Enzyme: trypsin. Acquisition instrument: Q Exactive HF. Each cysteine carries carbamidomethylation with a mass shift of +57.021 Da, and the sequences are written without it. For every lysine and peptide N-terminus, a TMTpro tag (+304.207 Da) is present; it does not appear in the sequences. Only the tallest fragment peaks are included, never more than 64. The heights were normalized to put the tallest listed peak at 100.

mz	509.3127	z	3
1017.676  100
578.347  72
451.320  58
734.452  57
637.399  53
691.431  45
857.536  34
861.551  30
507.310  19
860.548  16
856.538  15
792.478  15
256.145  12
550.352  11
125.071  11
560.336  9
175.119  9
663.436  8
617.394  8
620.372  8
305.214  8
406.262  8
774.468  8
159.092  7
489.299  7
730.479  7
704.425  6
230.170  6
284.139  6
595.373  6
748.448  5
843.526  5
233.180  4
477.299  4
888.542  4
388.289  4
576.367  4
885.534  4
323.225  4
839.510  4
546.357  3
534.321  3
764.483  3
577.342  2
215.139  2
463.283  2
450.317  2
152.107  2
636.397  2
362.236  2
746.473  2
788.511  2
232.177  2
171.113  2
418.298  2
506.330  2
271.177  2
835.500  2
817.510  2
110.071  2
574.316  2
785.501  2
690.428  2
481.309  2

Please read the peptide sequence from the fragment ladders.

For the precursor at m/z 509.3127 in charge state 3+, the neutral mass is 1524.916 Da.

From a start of water plus a proton (19.018), the y ions read from the C-terminal end:
y1 451.320: +432.302 = K(+304.21)
y2 637.399: +186.079 = W
y3 734.452: +97.053 = P
y4 835.500: +101.048 = T
MH+ exceeds the last y ion by 690.42, corresponding to an open gap

Take a proton (1.007) as the start and read the b series from the N-terminus:
b1 406.262: +405.255 = T with the terminal +304.21
b2 507.310: +101.048 = T
b3 578.347: +71.037 = A
b4 691.431: +113.084 = L/I
b5 792.478: +101.047 = T
Step from the final b ion to the whole peptide (MH+ - H2O): 715.43 = an open gap

Sequence matched: TTALTPWK (theoretical mass 1524.916 Da). Note that the steps do not separate L from I.

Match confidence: confident
Labelled peaks: 159.092 [imm W] | 215.139 [int. LT] | 256.145 [int. PW-CO] | 284.139 [int. PW] | 305.214 [whole tag] | 406.262 [b1] | 451.320 [y1] | 489.299 [b2-H2O] | 507.310 [b2] | 550.352 [a3] | 560.336 [b3-H2O] | 578.347 [b3] | 620.372 [y2-NH3] | 637.399 [y2] | 663.436 [a4] | 691.431 [b4] | 734.452 [y3] | 764.483 [a5] | 774.468 [b5-H2O] | 792.478 [b5] | 835.500 [y4]